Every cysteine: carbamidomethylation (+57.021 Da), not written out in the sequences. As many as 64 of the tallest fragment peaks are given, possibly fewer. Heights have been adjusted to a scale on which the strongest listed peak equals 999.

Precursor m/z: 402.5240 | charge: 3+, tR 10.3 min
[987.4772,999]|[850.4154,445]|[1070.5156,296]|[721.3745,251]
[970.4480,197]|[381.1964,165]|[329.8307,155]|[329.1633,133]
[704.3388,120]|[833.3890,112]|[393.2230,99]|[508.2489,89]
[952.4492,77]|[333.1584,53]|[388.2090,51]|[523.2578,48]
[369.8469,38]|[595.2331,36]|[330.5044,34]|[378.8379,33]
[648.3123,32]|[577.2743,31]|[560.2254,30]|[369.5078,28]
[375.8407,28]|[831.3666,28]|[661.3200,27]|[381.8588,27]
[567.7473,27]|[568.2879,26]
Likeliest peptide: AM[Oxidation]HEGRDFAR
Conf.: firm, 99%
Elemental formula: C49H76N18O16S | Mass error: +7.8 ppm | Intensity explained: 74% | Bonds covered: 5 of 9 | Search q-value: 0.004 | Precursor neutral mass: 1204.550 Da | Order not fixed by the main ion series: A1-M2, G5-R6, F8-R10
Fragment assignments:
329.8307 → y8^3
393.2230 → y3
508.2489 → y4
704.3388 → y6-NH3
721.3745 → y6
833.3890 → y7-NH3
850.4154 → y7
970.4480 → y8-NH3
987.4772 → y8
1070.5156 → y9-CH4SO

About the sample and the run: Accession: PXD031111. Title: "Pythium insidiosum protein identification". organism=Pythium sp. PV So7. Sample conditions: strain: Pi-S; material: cell-free culture filtrate; medium: Sabouraud dextrose broth; time: 7 days; treatment: 25 °C (ambient temperature). The protease here was trypsin. The experiment used Bruker Daltonics micrOTOF series as its mass spectrometer.